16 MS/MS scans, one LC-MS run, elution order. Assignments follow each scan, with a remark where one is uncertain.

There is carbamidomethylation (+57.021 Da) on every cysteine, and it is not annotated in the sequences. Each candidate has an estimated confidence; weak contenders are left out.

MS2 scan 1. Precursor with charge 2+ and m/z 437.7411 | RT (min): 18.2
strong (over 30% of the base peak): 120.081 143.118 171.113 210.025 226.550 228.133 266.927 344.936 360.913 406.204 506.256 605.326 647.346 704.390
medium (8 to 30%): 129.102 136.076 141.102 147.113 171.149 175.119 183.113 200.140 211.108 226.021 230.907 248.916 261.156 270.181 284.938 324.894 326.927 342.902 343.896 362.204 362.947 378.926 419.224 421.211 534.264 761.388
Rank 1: LNLQGSSR, 0.99
Modified residues: none
Matched intensity: 17%
Bond coverage: 5 of 7
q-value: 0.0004
Matched peaks:
175.119  y_1
200.140  a_2
211.108  b_2-NH3
228.133  b_2
406.204  y_4
534.264  y_5
647.346  y_6
761.388  y_7
Likely interfering peptide: GIVVSGTGGK (2+, m/z 437.75): y_1 147.113, b_2 171.113, y_3 261.156, b_3 270.181, y_4 362.204, y_5 419.224, y_6 506.256, y_7 605.326, y_8 704.390

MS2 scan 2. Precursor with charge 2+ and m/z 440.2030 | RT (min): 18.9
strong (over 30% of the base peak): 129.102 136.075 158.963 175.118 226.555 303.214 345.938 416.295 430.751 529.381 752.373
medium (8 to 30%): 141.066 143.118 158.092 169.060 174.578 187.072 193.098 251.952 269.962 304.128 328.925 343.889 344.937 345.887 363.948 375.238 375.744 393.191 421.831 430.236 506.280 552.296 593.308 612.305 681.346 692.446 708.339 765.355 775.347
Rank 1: NGDSLSMR, 0.90
Modified residues: none
Matched intensity: 15%
Bond coverage: 6 of 7
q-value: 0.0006
Matched peaks:
158.092  y_1-NH3
175.118  y_1
393.191  y_3
506.280  y_4
593.308  y_5
708.339  y_6
765.355  y_7

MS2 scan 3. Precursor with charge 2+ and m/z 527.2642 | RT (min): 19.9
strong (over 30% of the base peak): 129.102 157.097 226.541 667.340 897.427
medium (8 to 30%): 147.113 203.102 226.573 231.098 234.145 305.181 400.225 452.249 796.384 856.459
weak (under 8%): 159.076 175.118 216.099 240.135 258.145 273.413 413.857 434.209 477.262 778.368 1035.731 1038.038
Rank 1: GVTESQFASK, 0.99
Modified residues: none
Matched intensity: 76%
Bond coverage: 7 of 9
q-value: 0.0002
Matched peaks:
129.102  a_2
147.113  y_1
157.097  b_2
159.076  internal AS
203.102  internal TE-CO
216.099  internal SQ
231.098  internal TE
234.145  y_2
240.135  b_3-H2O
258.145  b_3
305.181  y_3
452.249  y_4
667.340  y_6
778.368  y_7-H2O
796.384  y_7
897.427  y_8

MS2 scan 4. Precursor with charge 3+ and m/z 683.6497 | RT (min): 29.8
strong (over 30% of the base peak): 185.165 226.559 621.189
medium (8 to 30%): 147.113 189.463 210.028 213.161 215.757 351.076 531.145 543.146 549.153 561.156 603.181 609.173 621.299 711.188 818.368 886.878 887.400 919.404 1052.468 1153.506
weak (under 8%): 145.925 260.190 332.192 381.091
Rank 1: IVGM(ox)LGDGHTAYDQAGDGQK, 0.90
Modified residues: oxidation on M4
Matched intensity: 26%
Bond coverage: 6 of 19
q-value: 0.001
Matched peaks:
147.113  y_1
185.165  a_2
213.161  b_2
332.192  y_3
818.368  y_8
1052.468  y_10
1153.506  y_11

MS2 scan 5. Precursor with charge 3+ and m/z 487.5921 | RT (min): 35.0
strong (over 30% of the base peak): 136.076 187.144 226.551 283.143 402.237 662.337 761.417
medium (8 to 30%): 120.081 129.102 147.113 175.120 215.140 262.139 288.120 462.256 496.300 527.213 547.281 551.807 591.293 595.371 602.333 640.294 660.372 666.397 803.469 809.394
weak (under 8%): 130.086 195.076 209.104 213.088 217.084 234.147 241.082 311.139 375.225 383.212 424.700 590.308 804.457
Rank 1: QETDAIHAVLAHR, 0.99
Modified residues: none
Matched intensity: 25%
Bond coverage: 8 of 12
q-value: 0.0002
Matched peaks:
175.120  y_1
241.082  b_2-NH3
288.120  internal TDA
383.212  y_3
402.237  y_7²⁺
424.700  b_8-H2O²⁺
496.300  y_4
527.213  b_5-H2O
551.807  y_10²⁺
595.371  y_5
602.333  y_11²⁺
640.294  b_6-H2O
666.397  y_6
803.469  y_7

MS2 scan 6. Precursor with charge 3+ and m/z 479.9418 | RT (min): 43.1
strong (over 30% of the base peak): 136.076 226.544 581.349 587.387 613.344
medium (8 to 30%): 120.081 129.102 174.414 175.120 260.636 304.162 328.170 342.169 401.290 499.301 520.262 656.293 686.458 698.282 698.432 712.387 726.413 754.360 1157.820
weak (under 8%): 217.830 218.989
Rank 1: RQTLNIMGVIHR, 0.90
Modified residues: none
Matched intensity: 33%
Bond coverage: 5 of 11
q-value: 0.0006
Matched peaks:
175.120  y_1
499.301  b_4
581.349  y_5
613.344  b_5
698.432  a_6
712.387  y_6
726.413  b_6
Likely interfering peptide: RHPEYAVSVLLR (3+, m/z 480.61): y_3 401.290, b_4 520.262, y_5 587.387, y_6 686.458, b_6 754.360

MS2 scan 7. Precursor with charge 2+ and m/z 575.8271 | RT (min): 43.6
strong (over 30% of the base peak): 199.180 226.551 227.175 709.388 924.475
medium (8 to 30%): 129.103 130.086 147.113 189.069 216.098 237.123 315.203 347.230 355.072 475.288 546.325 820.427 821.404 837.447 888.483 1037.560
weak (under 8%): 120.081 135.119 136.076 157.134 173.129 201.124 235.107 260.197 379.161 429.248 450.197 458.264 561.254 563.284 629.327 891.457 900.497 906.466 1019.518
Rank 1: LLSQYAQSLK, 0.99
Modified residues: none
Matched intensity: 73%
Bond coverage: 9 of 9
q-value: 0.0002
Matched peaks:
129.103  y_1-H2O
130.086  y_1-NH3
136.076  imm Y
147.113  y_1
173.129  internal LS-CO
199.180  a_2
201.124  internal LS
216.098  internal SQ
227.175  b_2
235.107  internal YA
260.197  y_2
347.230  y_3
379.161  internal SQY
450.197  internal SQYA
458.264  y_4-NH3
475.288  y_4
546.325  y_5
709.388  y_6
820.427  y_7-NH3
837.447  y_7
891.457  b_8
906.466  y_8-H2O
924.475  y_8
1037.560  y_9

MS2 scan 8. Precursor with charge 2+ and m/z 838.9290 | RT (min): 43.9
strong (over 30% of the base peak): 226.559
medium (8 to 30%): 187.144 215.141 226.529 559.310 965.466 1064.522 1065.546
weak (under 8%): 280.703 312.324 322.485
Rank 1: TLGQNVVYENPSVEK, 0.90
Modified residues: none
Matched intensity: 38%
Bond coverage: 4 of 14
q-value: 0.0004
Matched peaks:
187.144  a_2
215.141  b_2
559.310  y_5
965.466  y_8
1064.522  y_9

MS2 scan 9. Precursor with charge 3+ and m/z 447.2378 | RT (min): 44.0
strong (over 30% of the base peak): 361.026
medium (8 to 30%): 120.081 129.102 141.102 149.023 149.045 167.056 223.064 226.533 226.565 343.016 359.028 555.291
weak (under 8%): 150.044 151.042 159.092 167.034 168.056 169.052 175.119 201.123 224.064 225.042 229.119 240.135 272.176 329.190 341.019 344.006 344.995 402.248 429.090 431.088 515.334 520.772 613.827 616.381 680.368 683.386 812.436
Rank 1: LWDIEKPEGPR, 0.90
Modified residues: none
Matched intensity: 11%
Bond coverage: 7 of 10
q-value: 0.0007
Matched peaks:
159.092  imm W
175.119  y_1
272.176  y_2
329.190  y_3
520.772  y_9²⁺
555.291  y_5
683.386  y_6
812.436  y_7

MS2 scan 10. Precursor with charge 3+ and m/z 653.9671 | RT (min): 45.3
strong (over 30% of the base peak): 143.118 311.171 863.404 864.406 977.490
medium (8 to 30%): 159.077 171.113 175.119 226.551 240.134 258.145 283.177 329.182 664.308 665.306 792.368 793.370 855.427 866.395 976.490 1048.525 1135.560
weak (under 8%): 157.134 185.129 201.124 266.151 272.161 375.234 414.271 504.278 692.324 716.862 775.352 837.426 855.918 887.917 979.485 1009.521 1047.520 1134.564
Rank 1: GEGGYLLNSEGERFM(ox)ER, 0.60
Matched peaks:
159.077  a_2
175.119  y_1
692.324  y_11²⁺
866.395  y_6-NH3
Likely interfering peptide: GLSAIAQCESLR (2+, m/z 652.84): b_2 171.113, b_3 258.145, b_4 329.182, y_3 375.234, y_4 504.278, y_5 664.308, y_6 792.368, y_7 863.404, y_8 976.490, y_9 1047.520, y_10 1134.564

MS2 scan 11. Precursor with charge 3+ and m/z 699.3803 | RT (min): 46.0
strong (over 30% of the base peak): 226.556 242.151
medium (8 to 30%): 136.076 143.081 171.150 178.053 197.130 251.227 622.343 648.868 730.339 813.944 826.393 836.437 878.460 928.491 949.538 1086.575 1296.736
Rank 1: AAVVESATAPLHIVDNHPVR, 0.90
Modified residues: none
Matched intensity: 50%
Bond coverage: 9 of 19
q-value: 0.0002
Matched peaks:
143.081  b_2
197.130  internal PV
242.151  b_3
622.343  y_5
648.868  y_11²⁺
813.944  y_15²⁺
836.437  y_7
878.460  y_16²⁺
949.538  y_8
1086.575  y_9
1296.736  y_11

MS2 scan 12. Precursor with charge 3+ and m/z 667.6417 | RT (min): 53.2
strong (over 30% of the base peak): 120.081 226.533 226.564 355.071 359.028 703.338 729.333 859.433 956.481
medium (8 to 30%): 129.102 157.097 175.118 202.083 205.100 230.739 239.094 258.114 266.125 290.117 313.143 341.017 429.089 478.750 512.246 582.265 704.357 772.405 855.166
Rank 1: HQGTSAFNSDPSSYTVFR, 0.90
Modified residues: none
Matched intensity: 36%
Bond coverage: 7 of 17
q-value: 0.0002
Matched peaks:
120.081  imm F
175.118  y_1
266.125  b_2
478.750  y_8²⁺
582.265  b_6
729.333  b_7
772.405  y_6
859.433  y_7
956.481  y_8

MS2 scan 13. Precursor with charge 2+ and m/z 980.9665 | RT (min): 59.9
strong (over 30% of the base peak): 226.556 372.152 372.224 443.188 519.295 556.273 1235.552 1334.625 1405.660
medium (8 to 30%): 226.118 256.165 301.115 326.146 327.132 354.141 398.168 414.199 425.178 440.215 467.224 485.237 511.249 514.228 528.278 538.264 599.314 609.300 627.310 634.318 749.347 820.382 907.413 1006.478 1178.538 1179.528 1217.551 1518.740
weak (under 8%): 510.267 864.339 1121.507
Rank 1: AAGGDALAVGGDVSADDFPQK, 0.99
Modified residues: none
Matched intensity: 79%
Bond coverage: 14 of 20
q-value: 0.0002
Matched peaks:
226.118  internal PQ
256.165  internal ALA
301.115  internal AGGD
354.141  b_5-H2O
372.152  b_5
372.224  y_3
425.178  b_6-H2O
443.188  b_6
519.295  y_4
528.278  a_7
538.264  b_7-H2O
556.273  b_7
599.314  a_8
609.300  b_8-H2O
627.310  b_8
634.318  y_5
749.347  y_6
820.382  y_7
907.413  y_8
1006.478  y_9
1121.507  y_10
1178.538  y_11
1217.551  y_12-H2O
1235.552  y_12
1334.625  y_13
1405.660  y_14
1518.740  y_15

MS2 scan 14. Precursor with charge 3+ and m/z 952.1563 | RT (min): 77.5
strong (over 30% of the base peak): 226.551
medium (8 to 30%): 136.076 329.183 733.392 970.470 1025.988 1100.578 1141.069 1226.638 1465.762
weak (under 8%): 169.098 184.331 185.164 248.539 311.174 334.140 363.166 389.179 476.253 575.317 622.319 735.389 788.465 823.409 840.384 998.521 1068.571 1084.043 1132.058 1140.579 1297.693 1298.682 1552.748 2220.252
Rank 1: LSQFVIVQPYQQEGHGSALYSAIYR, 0.90
Modified residues: none
Matched intensity: 33%
Bond coverage: 6 of 24
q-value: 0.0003
Matched peaks:
136.076  imm Y
311.174  b_3-H2O
329.183  b_3
363.166  internal SQF
476.253  b_4
575.317  b_5
970.470  y_17²⁺
1025.988  y_18-NH3²⁺
1084.043  y_19²⁺
1100.578  y_10
1132.058  y_20-NH3²⁺
1140.579  y_20²⁺

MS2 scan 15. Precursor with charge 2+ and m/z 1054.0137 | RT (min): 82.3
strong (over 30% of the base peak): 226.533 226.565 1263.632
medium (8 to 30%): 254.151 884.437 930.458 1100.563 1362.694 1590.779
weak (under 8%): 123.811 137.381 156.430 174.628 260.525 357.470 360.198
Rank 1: ATVMNPMVYGLPTEEEIGR, 0.90
Modified residues: none
Matched intensity: 35%
Bond coverage: 5 of 18
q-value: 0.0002
Matched peaks:
254.151  b_3-H2O
930.458  y_8
1100.563  y_10
1263.632  y_11
1362.694  y_12
1590.779  y_14

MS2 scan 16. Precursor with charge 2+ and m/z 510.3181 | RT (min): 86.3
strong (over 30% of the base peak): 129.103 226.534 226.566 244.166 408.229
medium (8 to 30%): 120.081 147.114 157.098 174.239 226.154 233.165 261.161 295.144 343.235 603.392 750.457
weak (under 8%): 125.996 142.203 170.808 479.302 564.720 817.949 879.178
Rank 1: GVIFFLVPK, 0.99
Modified residues: none
Matched intensity: 63%
Bond coverage: 6 of 8
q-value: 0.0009
Matched peaks:
120.081  imm F
129.103  a_2
147.114  y_1
157.098  b_2
226.154  y_2-H2O
233.165  internal IF-CO
244.166  y_2
261.161  internal IF
295.144  internal FF
343.235  y_3
408.229  internal IFF
603.392  y_5
750.457  y_6

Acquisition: Species of origin: Fomitopsis pinicola. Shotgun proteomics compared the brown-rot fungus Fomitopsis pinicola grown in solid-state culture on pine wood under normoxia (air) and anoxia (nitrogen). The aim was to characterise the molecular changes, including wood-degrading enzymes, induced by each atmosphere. Proteins run briefly into SDS-PAGE, excised as a single band, trypsin digested; peptides analysed by LC-MS/MS on an Orbitrap (Q-Exactive HF / Exploris 480). The sample was digested using trypsin. Recorded on Orbitrap Exploris 480.